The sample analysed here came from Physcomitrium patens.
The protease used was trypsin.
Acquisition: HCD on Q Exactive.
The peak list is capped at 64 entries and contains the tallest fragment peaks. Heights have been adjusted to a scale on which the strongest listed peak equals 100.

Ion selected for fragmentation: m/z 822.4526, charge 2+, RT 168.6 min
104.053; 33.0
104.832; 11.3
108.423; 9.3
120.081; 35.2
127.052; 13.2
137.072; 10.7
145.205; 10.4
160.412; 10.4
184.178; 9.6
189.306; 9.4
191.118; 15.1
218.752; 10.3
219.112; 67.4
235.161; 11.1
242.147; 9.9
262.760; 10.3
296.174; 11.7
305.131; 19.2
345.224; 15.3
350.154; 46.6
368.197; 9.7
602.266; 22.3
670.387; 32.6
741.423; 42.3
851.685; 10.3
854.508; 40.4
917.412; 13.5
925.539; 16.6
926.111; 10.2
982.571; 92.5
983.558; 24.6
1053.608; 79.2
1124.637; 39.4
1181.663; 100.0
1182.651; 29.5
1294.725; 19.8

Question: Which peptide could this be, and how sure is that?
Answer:
#1 FAMLGAAGAIAPEVLGR: firm, 99%

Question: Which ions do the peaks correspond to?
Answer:
345.224 → y3
670.387 → y6
741.423 → y7
854.508 → y8
925.539 → y9
982.571 → y10
1053.608 → y11
1124.637 → y12
1181.663 → y13
1294.725 → y14
219.112 → b2
350.154 → b3
191.118 → a2
242.147 → internal LGA
104.053 → imm. M
120.081 → imm. F